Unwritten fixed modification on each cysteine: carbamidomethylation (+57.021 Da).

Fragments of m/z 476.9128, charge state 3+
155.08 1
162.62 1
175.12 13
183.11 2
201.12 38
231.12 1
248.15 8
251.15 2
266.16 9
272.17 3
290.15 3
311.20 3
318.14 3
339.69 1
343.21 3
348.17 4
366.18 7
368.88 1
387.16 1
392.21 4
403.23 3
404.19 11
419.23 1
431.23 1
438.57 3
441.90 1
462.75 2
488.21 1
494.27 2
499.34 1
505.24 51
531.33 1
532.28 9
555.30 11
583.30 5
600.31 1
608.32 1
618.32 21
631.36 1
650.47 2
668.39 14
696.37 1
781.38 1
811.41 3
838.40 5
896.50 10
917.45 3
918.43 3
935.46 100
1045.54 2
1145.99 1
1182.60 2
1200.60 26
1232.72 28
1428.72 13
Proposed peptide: DIHKPGYLTNDR - near certain, 99%
Mods: none; Error: +0.6 ppm; Cleavages seen: 11 of 11; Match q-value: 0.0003; Protein match: Radixin (LOC113092077, A0A6P6NXI5)
Assigned peaks:
155.08 1 internal PG
162.62 1 ?
175.12 13 y1+
183.11 2 ?
201.12 38 a2+
231.12 1 ?
248.15 8 ?
251.15 2 internal IH
266.16 9 internal HK
272.17 3 ?
290.15 3 y2+
311.20 3 ?
318.14 3 internal PGY
339.69 1 ?
343.21 3 ?
348.17 4 b3-H2O+
366.18 7 b3+
368.88 1 ?
387.16 1 y3-NH3+
392.21 4 ?
403.23 3 ?
404.19 11 y3+
419.23 1 ?
431.23 1 ?
438.57 3 y11+++
441.90 1 ?
462.75 2 b8++
488.21 1 y4-NH3+
494.27 2 b4+
499.34 1 ?
505.24 51 y4+
531.33 1 ?
532.28 9 y9++
555.30 11 ?
583.30 5 ?
600.31 1 y5-H2O+
608.32 1 ?
618.32 21 y5+
631.36 1 ?
650.47 2 ?
668.39 14 ?
696.37 1 ?
781.38 1 y6+
811.41 3 b7+
838.40 5 y7+
896.50 10 ?
917.45 3 y8-H2O+
918.43 3 y8-NH3+
935.46 100 y8+
1045.54 2 y9-H2O+
1145.99 1 ?
1182.60 2 y10-H2O+
1200.60 26 y10+
1232.72 28 ?
1428.72 13 p+

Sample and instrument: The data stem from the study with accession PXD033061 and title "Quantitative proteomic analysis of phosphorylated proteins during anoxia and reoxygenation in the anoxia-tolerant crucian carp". Sample origin: Carassius carassius. Protease: trypsin. Acquisition instrument: Q Exactive.